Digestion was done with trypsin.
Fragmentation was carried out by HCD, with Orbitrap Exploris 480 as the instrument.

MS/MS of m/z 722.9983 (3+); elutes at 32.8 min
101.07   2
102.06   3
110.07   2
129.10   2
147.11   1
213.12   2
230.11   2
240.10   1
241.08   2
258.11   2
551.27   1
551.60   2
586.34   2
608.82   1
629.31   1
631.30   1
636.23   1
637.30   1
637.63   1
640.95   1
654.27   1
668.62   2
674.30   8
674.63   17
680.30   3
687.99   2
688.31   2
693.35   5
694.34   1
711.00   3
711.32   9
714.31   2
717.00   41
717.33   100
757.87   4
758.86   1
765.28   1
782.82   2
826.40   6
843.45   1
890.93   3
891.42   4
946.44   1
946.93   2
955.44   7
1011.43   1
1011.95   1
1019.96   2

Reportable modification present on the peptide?
No.

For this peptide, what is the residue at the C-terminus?
Lysine [K].

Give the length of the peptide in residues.
Residue count: 16.

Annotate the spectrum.
147.11 → y1
586.34 → y4
843.45 → y6
551.27 → y8++
629.31 → y9++
693.35 → y10++
757.87 → y11++
826.40 → y12++
890.93 → y13++
955.44 → y14++
637.30 → y14+++
1019.96 → y15++
258.11 → b2
129.10 → y1-H2O
946.44 → y14-H2O++
946.93 → y14-NH3++
1011.43 → y15-NH3++
240.10 → b2-H2O
241.08 → b2-NH3
636.23 → b5-NH3
765.28 → b6-NH3
654.27 → b10-NH3++
782.82 → b12-NH3++
101.07 → a1
230.11 → a2
717.00 → parent-H2O+++
717.33 → parent-NH3+++
102.06 → imm(E)
110.07 → imm(H)
637.63 → y14+++ M+1

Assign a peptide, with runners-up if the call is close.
{"QEEEHEQREEQEWPRK": "99%"}